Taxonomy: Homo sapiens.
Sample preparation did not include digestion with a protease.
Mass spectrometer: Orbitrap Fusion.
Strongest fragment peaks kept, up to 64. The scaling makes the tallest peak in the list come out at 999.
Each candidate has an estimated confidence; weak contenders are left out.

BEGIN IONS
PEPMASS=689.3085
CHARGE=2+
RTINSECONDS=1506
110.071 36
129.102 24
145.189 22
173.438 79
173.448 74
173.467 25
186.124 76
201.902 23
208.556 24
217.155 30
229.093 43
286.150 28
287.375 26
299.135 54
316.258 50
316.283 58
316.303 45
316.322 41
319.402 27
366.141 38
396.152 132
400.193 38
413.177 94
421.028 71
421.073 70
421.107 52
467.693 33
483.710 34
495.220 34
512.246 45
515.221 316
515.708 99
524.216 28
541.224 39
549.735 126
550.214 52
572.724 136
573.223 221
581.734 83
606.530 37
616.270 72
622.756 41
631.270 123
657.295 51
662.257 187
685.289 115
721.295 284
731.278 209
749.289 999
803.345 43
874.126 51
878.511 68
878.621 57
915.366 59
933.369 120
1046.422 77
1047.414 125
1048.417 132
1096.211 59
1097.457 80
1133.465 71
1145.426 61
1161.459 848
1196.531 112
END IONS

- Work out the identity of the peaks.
  217.155: y2; 286.150: b2; 400.193: b3; 515.221: b4; 662.257: b5; 749.289: b6; 933.369: b8; 1047.414: b9; 524.216: b9^2; 1161.459: b10; 685.289: b6-64; 731.278: b6-18; 366.141: b6-18^2; 915.366: b8-18; 1097.457: b10-64; 572.724: b10-17^2; 1196.531: b11-64; 721.295: a6; 1133.465: a10; 229.093: NN internal; 299.135: PSN internal; 413.177: PSNN internal; 512.246: PSNNV internal; 1048.417: b9 13C

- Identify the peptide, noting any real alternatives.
  RENDM(+15.99)SPSNNVV
Estimated confidence: secure

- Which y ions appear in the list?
  y2.

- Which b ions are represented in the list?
  b2, b3, b4, b5, b6, b8, b9 and b10.

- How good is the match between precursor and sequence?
  Error +2.5 ppm vs. calculated m/z 689.3068.

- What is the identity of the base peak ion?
  m/z 749.289 is due to b6, that is, the first 6 residues (RENDMS), charge 1+.